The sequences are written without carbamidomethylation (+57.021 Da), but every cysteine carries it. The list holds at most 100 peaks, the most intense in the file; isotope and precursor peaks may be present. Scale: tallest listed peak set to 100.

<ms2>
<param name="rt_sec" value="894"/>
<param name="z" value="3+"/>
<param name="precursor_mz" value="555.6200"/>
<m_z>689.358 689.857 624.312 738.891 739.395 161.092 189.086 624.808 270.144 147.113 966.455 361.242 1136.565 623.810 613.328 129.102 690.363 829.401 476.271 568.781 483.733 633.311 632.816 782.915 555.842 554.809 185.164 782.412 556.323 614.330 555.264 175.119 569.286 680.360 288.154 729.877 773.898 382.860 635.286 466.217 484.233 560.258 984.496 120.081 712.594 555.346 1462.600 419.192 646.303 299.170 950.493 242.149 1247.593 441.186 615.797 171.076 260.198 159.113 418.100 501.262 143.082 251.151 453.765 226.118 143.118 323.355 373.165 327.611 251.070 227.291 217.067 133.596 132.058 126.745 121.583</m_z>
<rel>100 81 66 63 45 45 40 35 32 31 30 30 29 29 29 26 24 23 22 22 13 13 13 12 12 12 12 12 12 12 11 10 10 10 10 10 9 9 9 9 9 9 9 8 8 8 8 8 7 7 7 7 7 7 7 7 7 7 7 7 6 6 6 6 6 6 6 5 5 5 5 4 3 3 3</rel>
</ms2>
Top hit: TSVIQGIHTDHN(deam)TLK
Est. probability: 90%
Competing matches: none
Formula: C71H117N21O25; Error: -8.9 ppm; Backbone bonds with an ion: 12 of 14; Protein's organism: Homo sapiens
Marked peaks: y1 (147.113); y2 (260.198); y3 (361.242); y4 (476.271); y5 (613.328); y7 (829.401); y8 (966.455); y8^2+ (483.733); y10 (1136.565); y10^2+ (568.781); y11^2+ (632.816); y12^2+ (689.358); y13^2+ (738.891); y14^2+ (782.412); b2 (189.086); b3 (288.154); y1-H2O (129.102); y11-NH3 (1247.593); y11-H2O^2+ (623.810); y12-H2O^2+ (680.360); y13-H2O^2+ (729.877); y14-NH3^2+ (773.898); b2-H2O (171.076); b3-H2O (270.144); a2 (161.092); int IQ (242.149); int IH (251.151); int IQG (299.170); y8^2+ iso1 (484.233); y10^2+ iso1 (569.286); y5 iso1 (614.330); y12^2+ iso1 (689.857); y12^2+ iso2 (690.363); y13^2+ iso1 (739.395); y14^2+ iso1 (782.915)

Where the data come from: Source species: Homo sapiens. Sample conditions: run type: fraction series; strain: HEK293; material: cells; fraction: 17. The proteins had been digested by trypsin. Fragmentation = HCD.